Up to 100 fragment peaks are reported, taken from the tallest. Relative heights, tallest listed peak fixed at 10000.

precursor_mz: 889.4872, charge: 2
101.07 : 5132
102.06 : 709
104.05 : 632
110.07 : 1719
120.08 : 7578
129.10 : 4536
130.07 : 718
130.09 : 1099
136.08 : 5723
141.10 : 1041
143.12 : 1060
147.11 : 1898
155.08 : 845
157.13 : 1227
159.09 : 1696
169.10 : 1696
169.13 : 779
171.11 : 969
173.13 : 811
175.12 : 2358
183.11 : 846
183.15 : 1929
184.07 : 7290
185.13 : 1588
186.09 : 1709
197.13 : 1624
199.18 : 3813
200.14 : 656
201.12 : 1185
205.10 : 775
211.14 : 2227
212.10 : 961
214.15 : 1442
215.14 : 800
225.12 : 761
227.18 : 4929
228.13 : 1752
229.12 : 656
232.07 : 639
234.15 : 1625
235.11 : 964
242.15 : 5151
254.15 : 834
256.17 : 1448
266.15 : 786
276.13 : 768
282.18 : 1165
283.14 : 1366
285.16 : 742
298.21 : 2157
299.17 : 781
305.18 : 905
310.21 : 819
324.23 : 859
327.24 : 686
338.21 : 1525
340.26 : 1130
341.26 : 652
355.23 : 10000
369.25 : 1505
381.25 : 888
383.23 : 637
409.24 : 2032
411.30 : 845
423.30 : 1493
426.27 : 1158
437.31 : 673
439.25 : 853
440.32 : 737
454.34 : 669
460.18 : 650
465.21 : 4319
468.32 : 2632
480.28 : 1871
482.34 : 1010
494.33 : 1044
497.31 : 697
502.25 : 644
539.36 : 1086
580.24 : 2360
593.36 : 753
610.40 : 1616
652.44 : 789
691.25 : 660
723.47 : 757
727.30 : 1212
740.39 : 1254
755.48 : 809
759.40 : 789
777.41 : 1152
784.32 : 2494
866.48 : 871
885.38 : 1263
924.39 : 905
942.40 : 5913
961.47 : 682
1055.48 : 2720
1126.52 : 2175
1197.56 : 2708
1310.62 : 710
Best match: LLQLLAALGTGFDC(cam)ASK
ID confidence: 90%
PTMs: carbamidomethylation on C14
Calculated mass: 1776.9444 Da
Error: +8.7 ppm
Bonds covered: 15 of 16
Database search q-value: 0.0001
Protein match: Ornithine decarboxylase (spe-1, P27121)
Species: Neurospora crassa
Residues whose order the peaks leave open: none
Annotation: 355.23 -> b3 | 120.08 -> immonium F | 942.40 -> y9 | 242.15 -> int. ALG | 101.07 -> immonium Q | 227.18 -> b2 | 129.10 -> y1-H2O | 465.21 -> y4 | 199.18 -> a2 | 1055.48 -> y10 | 1197.56 -> y12 | 468.32 -> b4 | 784.32 -> y7 | 580.24 -> y5 | 1126.52 -> y11 | 298.21 -> int. LLA | 147.11 -> y1 | 234.15 -> y2 | 338.21 -> b3-NH3 | 369.25 -> int. LLAA | 256.17 -> int. LAA | 885.38 -> y8 | 727.30 -> y6 | 426.27 -> int. QLLA | 130.09 -> y1-NH3 | 305.18 -> y3 | 924.39 -> y9-H2O | 652.44 -> b6 | 723.47 -> b7 | 440.32 -> a4 | 1310.62 -> y13 | 327.24 -> a3

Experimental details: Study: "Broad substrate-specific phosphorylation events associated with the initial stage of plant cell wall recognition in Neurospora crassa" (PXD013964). This one is from Neurospora crassa. Sample conditions: strain: FGSC 2489; genotype: wild type; medium: Vogel's salts, pre-grown on 2% sucrose; treatment: glucomannodextrins; dose: 2 mM; time: 2 minute. The peptides result from digestion with trypsin. Mass spectrometer: Q Exactive.